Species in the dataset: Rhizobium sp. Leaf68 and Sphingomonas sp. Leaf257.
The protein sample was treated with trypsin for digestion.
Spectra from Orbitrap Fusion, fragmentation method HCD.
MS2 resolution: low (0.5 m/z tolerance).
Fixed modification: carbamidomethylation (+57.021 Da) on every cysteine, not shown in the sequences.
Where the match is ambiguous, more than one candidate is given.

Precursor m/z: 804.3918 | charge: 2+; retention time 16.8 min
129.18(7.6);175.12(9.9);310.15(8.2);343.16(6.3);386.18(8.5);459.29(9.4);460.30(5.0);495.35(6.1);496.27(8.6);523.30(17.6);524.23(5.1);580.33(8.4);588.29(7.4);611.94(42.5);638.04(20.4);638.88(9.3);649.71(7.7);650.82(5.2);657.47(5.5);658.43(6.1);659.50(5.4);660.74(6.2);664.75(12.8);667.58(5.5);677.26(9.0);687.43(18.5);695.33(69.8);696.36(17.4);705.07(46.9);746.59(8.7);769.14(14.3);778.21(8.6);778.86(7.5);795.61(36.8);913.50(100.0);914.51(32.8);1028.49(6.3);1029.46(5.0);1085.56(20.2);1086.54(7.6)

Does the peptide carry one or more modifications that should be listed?
No, nothing to report.

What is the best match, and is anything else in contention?
1. AKGEHGDPEVEANVR: very high

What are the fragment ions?
913.50 y(8), 695.33 b(7), 705.07 y(13)++, 611.94 y(11)++, 795.61 precursor-H2O++, 914.51 y(8) M+1, 1085.56 y(10), 687.43 y(6), 523.30 b(5), 696.36 b(7) M+1, 769.14 y(14)++, 175.12 y(1), 459.29 y(4), 677.26 b(7)-H2O, 386.18 b(4), 580.33 b(6), 1086.54 y(10) M+1, 588.29 y(5), 1028.49 y(9), 495.35 a(5), 524.23 b(5) M+1, 1029.46 y(9) M+1

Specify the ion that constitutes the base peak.
m/z 913.50 is y(8): the last 8 residues (PEVEANVR), charge 1+.

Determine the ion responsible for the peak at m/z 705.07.
The peak at m/z 705.07 belongs to y(13)++, i.e. the last 13 residues (GEHGDPEVEANVR), charge 2+.

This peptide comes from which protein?
Serine hydroxymethyltransferase (glyA, A0A7Y7QY00, Sphingomonas sanguinis), residues 403 to 417.